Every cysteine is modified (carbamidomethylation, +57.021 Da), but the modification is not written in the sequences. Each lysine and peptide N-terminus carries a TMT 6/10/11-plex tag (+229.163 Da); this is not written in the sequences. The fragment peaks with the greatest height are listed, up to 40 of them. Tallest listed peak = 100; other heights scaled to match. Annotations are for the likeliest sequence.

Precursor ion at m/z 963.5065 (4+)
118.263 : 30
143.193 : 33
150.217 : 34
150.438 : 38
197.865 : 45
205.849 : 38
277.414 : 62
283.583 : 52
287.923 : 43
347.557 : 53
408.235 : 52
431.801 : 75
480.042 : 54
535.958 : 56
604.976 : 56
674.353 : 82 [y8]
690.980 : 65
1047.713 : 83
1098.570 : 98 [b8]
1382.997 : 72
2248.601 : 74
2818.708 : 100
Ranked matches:
  GLDYYTGVIYEAVLLQTPAQAGEEPLGVGSVAAGGR [60%]
  anything else [40%]

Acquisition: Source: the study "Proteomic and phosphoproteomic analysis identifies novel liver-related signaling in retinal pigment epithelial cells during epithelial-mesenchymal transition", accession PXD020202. Taxon: Homo sapiens. Sample conditions: strain: hiPSC-derived retinal pigment epithelium (from IMR-90 fibroblast iPSCs); material: cells. The peptides come from proteins digested with trypsin. Data acquired on Q Exactive. Multiply charged fragments may be listed at their singly charged m/z, since the data were charge-deconvoluted.